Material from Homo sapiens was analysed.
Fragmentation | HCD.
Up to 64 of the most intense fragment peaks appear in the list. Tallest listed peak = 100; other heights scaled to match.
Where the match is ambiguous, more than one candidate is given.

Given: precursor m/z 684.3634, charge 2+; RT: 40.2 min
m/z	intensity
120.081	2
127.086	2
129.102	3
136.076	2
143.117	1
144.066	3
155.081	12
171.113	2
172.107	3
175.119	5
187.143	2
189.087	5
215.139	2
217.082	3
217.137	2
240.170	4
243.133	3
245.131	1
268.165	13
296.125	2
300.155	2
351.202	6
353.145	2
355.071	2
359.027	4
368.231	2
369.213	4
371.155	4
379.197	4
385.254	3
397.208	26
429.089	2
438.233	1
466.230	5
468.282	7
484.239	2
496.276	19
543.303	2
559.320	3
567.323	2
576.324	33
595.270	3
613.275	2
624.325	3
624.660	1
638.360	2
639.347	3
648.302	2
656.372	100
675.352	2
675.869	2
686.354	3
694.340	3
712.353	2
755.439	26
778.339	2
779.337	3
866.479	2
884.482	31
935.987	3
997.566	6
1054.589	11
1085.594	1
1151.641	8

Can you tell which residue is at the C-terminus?
Arginine [R].

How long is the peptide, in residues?
Length: 13 residues.

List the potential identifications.
- DTPGLEVPSSPLR	0.99

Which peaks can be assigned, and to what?
mz,ion
127.086,int. PG-CO
143.117,int. GL-CO
155.081,int. PG
171.113,int. GL
175.119,y1
189.087,a2
215.139,int. LE-CO
217.082,b2
243.133,int. LE
268.165,int. PGL
296.125,b3-H2O
300.155,int. GLE
353.145,b4-H2O
368.231,y3-NH3
369.213,int. TPGL
371.155,b4
385.254,y3
397.208,int. PGLE
466.230,b5-H2O
484.239,b5
496.276,int. PGLEV
559.320,y5
567.323,y11-H2O^2+
576.324,y11^2+
595.270,b6-H2O
638.360,y6-H2O
639.347,y6-NH3
656.372,y6
675.352,p-H2O^2+
694.340,b7-H2O
712.353,b7
755.439,y7
866.479,y8-H2O
884.482,y8
997.566,y9
1054.589,y10
1151.641,y11

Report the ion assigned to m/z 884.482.
The peak at m/z 884.482 belongs to y8, i.e. the last 8 residues (EVPSSPLR), charge 1+.

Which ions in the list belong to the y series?
y1, y3, y5, y6, y7, y8, y9, y10 and y11.

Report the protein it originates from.
Zinc finger C3HC-type protein 1 (ZC3HC1, Q86WB0), residues 386 to 398.